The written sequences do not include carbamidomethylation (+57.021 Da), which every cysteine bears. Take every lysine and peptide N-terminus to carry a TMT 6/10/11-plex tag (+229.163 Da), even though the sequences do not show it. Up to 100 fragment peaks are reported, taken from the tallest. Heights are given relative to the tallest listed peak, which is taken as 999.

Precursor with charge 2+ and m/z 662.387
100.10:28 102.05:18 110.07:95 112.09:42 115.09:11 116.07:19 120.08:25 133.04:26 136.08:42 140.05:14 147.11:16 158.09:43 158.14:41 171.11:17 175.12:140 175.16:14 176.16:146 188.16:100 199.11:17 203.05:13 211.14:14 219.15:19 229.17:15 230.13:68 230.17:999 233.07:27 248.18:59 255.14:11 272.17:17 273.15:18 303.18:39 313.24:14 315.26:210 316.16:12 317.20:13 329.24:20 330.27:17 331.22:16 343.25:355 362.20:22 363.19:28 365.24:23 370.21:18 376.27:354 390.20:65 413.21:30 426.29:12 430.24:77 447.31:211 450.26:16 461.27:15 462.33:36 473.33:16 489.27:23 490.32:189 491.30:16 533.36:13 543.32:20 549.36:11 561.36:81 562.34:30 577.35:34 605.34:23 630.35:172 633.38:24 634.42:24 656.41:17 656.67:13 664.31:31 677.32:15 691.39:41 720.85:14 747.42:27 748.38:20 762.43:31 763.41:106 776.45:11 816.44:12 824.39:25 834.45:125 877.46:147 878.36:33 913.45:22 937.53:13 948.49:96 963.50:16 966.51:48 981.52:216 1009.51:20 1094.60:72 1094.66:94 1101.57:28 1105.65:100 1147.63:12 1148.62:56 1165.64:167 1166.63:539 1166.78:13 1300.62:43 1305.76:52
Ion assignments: {"y(1) +K": 376.27, "y(2) +A": 447.31, "y(3) +D": 562.34, "y(4) +A": 633.38, "y(5) +N": 747.42, "y(6) +S": 834.45, "y(7) +F": 981.52, "b(1) +L": 343.25, "b(2) +F": 490.32, "b(3) +S": 577.35, "b(4) +N": 691.39, "b(5) +A": 762.43, "b(6) +D": 877.46, "b(7) +A": 948.49, "y(6)-H2O": 816.44, "y(7)-H2O": 963.50, "a(1)": 315.26, "a(2)": 462.33, "a(3)": 549.36, "F immonium": 120.08, "intact tag": 230.17}
Suggested sequence: LFSNADAK
Estimated probability: 0.99
Theoretical neutral mass: 1322.7600 Da; Share of listed intensity explained: 48%; Backbone bonds with an ion: 7 of 7; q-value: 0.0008; From protein: Mitogen-activated protein kinase (NEMVEDRAFT_v1g116697, A7SFQ0); Position in protein: 274-281; Protein's organism: Nematostella vectensis; Observed mass: 1322.759 Da; Residues whose order the peaks leave open: none

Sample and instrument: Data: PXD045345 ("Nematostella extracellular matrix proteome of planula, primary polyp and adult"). The material is from Nematostella vectensis. Sample conditions: material: decellularized mesoglea (extracellular matrix). Protease for the digest: trypsin. The instrument used was Q Exactive.